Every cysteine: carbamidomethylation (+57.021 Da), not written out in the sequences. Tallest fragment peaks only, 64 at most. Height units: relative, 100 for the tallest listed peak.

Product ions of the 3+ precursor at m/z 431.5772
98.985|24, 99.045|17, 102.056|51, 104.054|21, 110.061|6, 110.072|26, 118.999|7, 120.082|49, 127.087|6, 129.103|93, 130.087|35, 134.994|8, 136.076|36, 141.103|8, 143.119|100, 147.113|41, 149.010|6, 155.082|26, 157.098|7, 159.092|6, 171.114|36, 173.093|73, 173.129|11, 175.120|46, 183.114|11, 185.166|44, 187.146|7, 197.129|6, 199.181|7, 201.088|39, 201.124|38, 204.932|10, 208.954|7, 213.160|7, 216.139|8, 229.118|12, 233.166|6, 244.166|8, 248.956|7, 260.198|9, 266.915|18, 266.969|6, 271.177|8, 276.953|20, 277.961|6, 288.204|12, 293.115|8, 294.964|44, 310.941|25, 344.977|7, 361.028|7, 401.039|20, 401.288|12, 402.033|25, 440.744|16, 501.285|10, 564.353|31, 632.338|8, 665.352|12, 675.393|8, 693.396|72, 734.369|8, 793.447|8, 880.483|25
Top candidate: AEVISKEEFIK
Match confidence: almost certain, 99%
Theoretical neutral mass: 1291.7024 Da
Error: +5.7 ppm
Share of listed intensity explained: 33%
Cleavages seen: 6 of 10
Source protein: Similar to catabolite gene activator (CAMP receptor protein, cAMP-regulatory protein) (crp, Q1PVG3)
Residues: 75-85
Species: Kuenenia stuttgartiensis
Measured neutral mass: 1291.710 Da
Ion assignments: [(147.113, "y1"), (260.198, "y2"), (665.352, "y5"), (793.447, "y6"), (880.483, "y7"), (440.744, "y7^2+"), (201.088, "b2"), (129.103, "y1-18"), (130.087, "y1-17"), (173.093, "a2"), (102.056, "imm E"), (120.082, "imm F")]

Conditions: Species in the dataset: Candidatus Kuenenia stuttgartensis and Candidatus Brocadia sapporoensis. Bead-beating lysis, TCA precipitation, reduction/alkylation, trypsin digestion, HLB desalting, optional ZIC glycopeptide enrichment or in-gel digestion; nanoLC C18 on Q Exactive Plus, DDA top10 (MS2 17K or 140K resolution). Conditions of this sample: material: enrichment culture biomass. Digested with trypsin. The fragments were produced by HCD.